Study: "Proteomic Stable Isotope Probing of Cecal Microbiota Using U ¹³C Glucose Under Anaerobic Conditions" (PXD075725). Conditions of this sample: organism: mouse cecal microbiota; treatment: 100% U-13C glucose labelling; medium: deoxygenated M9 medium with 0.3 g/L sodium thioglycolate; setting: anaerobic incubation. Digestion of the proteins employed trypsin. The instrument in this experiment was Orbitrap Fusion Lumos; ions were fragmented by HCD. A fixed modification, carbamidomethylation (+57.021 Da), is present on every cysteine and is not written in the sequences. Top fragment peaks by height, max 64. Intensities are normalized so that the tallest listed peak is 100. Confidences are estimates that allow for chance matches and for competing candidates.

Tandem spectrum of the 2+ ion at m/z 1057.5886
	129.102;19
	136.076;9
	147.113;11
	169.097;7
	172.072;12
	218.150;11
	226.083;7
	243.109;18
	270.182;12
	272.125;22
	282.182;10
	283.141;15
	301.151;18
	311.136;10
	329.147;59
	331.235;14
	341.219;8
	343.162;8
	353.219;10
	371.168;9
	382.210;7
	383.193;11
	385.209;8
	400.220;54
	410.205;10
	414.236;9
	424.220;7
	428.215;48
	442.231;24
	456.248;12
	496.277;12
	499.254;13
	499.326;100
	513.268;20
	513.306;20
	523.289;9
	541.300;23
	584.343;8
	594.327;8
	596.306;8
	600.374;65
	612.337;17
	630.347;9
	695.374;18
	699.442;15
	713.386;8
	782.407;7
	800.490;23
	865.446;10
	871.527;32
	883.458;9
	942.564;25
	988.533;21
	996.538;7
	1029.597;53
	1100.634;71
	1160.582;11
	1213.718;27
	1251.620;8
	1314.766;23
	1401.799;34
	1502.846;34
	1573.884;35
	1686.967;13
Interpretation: VGDGVIATSTLASAATVTPALAK
P(correct): 99%
Close rivals: none
Modified residues: none | Theoretical neutral mass: 2113.1630 Da | Backbone bonds with an ion: 19 of 22 | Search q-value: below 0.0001 | Neutral mass: 2113.163 Da | Residues the ladder does not order: V1-D3, P19-A20
Marked peaks:
499.326: y5
1100.634: y12
600.374: y6
329.147: b4
400.220: a5
1029.597: y11
428.215: b5
1573.884: y17
1401.799: y15
1502.846: y16
871.527: y9
1213.718: y13
942.564: y10
800.490: y8
1314.766: y14
541.300: b6
272.125: b3
513.306: a6
129.102: a2
695.374: b8-H2O
301.151: a4
612.337: b7
699.442: y7
331.235: y3
1686.967: y18
270.182: internal GVI
218.150: y2
147.113: y1
353.219: internal PALA
282.182: internal PAL
410.205: b5-H2O
311.136: b4-H2O
883.458: b10-H2O
523.289: b6-H2O
341.219: internal GVIA
584.343: a7
385.209: internal DGVI
713.386: b8
594.327: b7-H2O
169.097: internal PA
996.538: b11-H2O
782.407: b9-H2O